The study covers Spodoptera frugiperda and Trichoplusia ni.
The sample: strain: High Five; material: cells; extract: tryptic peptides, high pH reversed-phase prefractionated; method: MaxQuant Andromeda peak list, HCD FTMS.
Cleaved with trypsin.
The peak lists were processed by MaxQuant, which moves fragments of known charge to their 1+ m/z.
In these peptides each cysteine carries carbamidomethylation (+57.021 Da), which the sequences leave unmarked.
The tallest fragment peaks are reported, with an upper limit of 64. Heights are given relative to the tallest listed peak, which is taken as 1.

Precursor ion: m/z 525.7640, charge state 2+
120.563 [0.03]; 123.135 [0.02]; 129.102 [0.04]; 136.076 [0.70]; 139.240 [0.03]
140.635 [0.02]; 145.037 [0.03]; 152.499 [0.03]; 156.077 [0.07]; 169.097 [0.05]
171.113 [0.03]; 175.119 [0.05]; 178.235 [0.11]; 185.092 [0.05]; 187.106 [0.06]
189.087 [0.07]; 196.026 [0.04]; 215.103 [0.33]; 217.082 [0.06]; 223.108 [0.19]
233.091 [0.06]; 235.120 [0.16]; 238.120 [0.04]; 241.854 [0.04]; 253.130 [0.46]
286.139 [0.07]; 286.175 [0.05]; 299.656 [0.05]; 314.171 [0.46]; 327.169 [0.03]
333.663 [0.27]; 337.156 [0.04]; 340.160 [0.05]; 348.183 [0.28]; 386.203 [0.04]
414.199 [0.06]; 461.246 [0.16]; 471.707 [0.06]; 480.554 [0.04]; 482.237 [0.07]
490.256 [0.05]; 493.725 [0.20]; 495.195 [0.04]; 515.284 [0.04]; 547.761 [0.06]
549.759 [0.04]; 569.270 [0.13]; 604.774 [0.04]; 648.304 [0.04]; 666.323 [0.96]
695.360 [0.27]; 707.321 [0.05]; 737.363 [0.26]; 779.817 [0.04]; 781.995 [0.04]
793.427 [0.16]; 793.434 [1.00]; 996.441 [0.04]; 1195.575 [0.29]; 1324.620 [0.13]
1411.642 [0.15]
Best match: VDVAPSAASPH (99%)
PTMs: none
Precursor mass error: -0.7 ppm
Cleavages seen: 8 of 10
From protein: Bifunctional glutamate/proline--tRNA ligase (LOC113498448, A0A7E5W0U1)
Neutral mass: 1049.513 Da
Peak labels: [(666.323, "y7"), (314.171, "b3"), (253.130, "y2"), (215.103, "b2"), (333.663, "y7^2"), (737.363, "y8"), (235.120, "y2-18"), (569.270, "y6"), (482.237, "y5"), (286.139, "int(DVA)"), (156.077, "y1"), (187.106, "a2"), (414.199, "int(PSAAS)"), (286.175, "a3"), (340.160, "y3"), (648.304, "y7-18"), (327.169, "int(APSA)")]